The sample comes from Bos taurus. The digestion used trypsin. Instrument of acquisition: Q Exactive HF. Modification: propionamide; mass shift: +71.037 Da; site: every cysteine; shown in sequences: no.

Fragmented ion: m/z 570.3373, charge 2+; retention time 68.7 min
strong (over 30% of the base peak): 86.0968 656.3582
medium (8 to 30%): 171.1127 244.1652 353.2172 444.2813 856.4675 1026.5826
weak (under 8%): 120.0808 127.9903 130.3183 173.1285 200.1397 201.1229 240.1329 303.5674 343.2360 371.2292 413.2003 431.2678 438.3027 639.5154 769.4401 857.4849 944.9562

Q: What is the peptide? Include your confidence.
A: LGLSIPDLSPK
Estimated confidence: 99%

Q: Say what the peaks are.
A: 86.0968 (Imm-L/I), 171.1127 (b2), 173.1285 (LS-CO internal), 201.1229 (LS internal), 244.1652 (y2), 343.2360 (a4), 353.2172 (b4-H2O), 371.2292 (b4), 413.2003 (SIPD internal), 444.2813 (y4), 656.3582 (y6), 769.4401 (y7), 1026.5826 (y10)

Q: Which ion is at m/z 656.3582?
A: The peak at m/z 656.3582 is the ion y6, which here means the last 6 residues (PDLSPK), charge 1+.